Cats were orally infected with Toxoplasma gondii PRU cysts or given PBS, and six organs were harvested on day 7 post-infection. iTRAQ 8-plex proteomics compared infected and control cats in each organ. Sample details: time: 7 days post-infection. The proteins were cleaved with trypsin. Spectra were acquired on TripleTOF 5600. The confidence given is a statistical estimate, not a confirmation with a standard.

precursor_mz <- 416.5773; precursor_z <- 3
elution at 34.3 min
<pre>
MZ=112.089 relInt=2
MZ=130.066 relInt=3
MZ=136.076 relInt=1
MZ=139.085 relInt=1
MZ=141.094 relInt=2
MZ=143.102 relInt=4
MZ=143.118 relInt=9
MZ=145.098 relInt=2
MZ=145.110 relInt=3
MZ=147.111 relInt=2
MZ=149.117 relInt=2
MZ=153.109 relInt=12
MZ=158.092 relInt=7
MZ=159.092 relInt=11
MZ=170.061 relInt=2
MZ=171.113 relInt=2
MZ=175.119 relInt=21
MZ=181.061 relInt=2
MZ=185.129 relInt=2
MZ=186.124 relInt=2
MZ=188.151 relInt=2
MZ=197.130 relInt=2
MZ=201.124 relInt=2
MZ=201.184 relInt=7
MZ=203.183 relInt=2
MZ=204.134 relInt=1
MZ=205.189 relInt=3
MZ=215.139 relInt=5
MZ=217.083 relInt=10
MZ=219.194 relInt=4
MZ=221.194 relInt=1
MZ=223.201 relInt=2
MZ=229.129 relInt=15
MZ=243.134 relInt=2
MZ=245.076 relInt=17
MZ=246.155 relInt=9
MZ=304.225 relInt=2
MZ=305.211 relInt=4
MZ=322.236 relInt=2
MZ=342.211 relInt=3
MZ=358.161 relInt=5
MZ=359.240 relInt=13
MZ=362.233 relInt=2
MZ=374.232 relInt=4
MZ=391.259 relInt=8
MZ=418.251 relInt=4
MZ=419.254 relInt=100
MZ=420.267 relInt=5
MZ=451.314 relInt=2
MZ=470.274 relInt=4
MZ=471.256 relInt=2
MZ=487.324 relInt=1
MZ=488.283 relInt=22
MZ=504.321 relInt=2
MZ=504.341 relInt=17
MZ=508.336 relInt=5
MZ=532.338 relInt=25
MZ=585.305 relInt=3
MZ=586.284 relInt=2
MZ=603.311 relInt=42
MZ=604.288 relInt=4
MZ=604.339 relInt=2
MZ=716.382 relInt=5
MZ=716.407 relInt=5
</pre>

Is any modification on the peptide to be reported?
Yes. What should be reported: an iTRAQ 8-plex tag on the N-terminus.

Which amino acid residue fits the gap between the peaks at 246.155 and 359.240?
That is a gap of 113.085, so it matches leucine or isoleucine (L/I) (residue mass 113.084).

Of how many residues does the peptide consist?
It has 8 residues.

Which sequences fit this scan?
  (+304.21)-NLLDEIAR - 99%

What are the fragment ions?
158.092 is y1-NH3; 175.119 is y1; 185.129 is internal-IA; 215.139 is internal-EI-CO; 217.083 is internal-DE-CO; 229.129 is y2-NH3; 243.134 is internal-EI; 245.076 is internal-DE; 246.155 is y2; 305.211 is whole tag; 342.211 is y3-NH3; 358.161 is internal-LDE; 359.240 is y3; 391.259 is a1; 419.254 is b1; 470.274 is y4-H2O; 471.256 is y4-NH3; 488.283 is y4; 504.341 is a2; 532.338 is b2; 585.305 is y5-H2O; 586.284 is y5-NH3; 603.311 is y5; 716.382 is y6

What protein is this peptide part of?
Periplakin (PPL, A0ABI7WEE3), residues 787 to 794.